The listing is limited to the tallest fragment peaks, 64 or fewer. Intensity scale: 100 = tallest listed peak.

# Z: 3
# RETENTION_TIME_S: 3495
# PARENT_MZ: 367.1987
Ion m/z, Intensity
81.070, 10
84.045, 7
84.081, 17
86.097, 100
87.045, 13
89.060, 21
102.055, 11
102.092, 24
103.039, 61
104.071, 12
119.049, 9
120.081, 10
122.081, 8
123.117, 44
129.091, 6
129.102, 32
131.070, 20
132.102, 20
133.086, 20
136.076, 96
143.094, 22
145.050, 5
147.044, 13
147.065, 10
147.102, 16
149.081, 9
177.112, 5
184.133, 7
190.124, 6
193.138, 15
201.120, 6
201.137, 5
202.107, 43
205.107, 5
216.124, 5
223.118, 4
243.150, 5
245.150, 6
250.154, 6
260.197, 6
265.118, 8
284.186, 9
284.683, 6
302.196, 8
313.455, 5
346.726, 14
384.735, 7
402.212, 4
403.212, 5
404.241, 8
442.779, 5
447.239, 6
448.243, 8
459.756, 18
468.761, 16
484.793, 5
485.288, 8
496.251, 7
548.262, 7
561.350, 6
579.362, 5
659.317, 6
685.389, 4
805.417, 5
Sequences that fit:
* YEDLRYKL - 0.99
Elemental formula: C51H78N12O15 | Calculated mass: 1098.5710 Da | From protein: Ubiquitin-conjugating enzyme E2 C (UBE2C, O00762) | Precursor neutral mass: 1098.574 Da | Order not fixed by the main ion series: R5-Y6
Peak labels: 132.102 y1 | 260.197 y2 | 579.362 y4 | 346.726 y5++ | 404.241 y6++ | 468.761 y7++ | 561.350 y4-H2O | 459.756 y7-H2O++ | 659.317 b5-H2O | 265.118 a2 | 84.045 imm. E-H2O | 84.081 imm. K-NH3 | 86.097 imm. L/I | 102.055 imm. E | 136.076 imm. Y

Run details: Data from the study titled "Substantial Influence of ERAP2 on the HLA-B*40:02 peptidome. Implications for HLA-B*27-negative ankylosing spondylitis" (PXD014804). Organism(s): Homo sapiens. Experimental condition: strain: HMy2.C1R transfected with HLA-B*40:02; material: B lymphoblastoid cells; extract: HLA class I-bound peptides (W6/32 immunoaffinity, acid elution). No protease step here; the peptides were measured undigested. Instrument and fragmentation method: Q Exactive, HCD.